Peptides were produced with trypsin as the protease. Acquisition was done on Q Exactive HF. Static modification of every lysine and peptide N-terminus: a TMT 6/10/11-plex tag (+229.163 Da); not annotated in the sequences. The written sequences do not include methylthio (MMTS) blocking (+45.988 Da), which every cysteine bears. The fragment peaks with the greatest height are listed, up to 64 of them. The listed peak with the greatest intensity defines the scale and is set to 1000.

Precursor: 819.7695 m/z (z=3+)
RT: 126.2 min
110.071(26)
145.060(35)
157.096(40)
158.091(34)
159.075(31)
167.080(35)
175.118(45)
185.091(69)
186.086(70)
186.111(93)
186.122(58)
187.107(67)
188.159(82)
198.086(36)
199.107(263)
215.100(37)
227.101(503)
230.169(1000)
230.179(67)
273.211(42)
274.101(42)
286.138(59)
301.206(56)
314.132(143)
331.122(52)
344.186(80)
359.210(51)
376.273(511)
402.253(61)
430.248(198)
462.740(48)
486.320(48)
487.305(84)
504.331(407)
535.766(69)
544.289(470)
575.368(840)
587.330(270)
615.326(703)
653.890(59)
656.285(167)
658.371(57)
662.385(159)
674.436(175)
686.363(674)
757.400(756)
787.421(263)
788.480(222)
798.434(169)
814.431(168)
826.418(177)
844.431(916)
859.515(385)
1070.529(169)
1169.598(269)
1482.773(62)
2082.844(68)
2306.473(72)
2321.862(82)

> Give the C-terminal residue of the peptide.
Lysine, symbol K.

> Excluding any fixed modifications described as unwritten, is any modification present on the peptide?
Nope.

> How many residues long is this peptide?
It contains 21 residues.

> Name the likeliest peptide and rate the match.
- AENAAASPEVGSADVANVAQK	99%

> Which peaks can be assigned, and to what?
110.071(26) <none>
145.060(35) <int. GS>
157.096(40) <int. VG>
158.091(34) <int. NA-CO>
159.075(31) <int. AS>
167.080(35) <int. SP-H2O>
175.118(45) <none>
185.091(69) <int. SP>
186.086(70) <int. NA>
186.111(93) <none>
186.122(58) <none>
187.107(67) <int. DV-CO>
188.159(82) <none>
198.086(36) <none>
199.107(263) <int. PE-CO>
215.100(37) <int. DV>
227.101(503) <int. PE>
230.169(1000) <whole tag>
230.179(67) <none>
273.211(42) <a1>
274.101(42) <int. SAD>
286.138(59) <int. EVG>
301.206(56) <b1>
314.132(143) <int. SPE>
331.122(52) <int. GSAD>
344.186(80) <none>
359.210(51) <none>
376.273(511) <y1>
402.253(61) <a2>
430.248(198) <b2>
462.740(48) <none>
486.320(48) <y2-H2O>
487.305(84) <y2-NH3>
504.331(407) <y2>
535.766(69) <none>
544.289(470) <b3>
575.368(840) <y3>
587.330(270) <a4>
615.326(703) <b4>
653.890(59) <none>
656.285(167) <none>
658.371(57) <a5>
662.385(159) <none>
674.436(175) <y4>
686.363(674) <b5>
757.400(756) <b6>
787.421(263) <none>
788.480(222) <y5>
798.434(169) <y14-H2O²⁺>
814.431(168) <none>
826.418(177) <b7-H2O>
844.431(916) <b7>
859.515(385) <y6>
1070.529(169) <b9>
1169.598(269) <b10>
1482.773(62) <none>
2082.844(68) <none>
2306.473(72) <none>
2321.862(82) <none>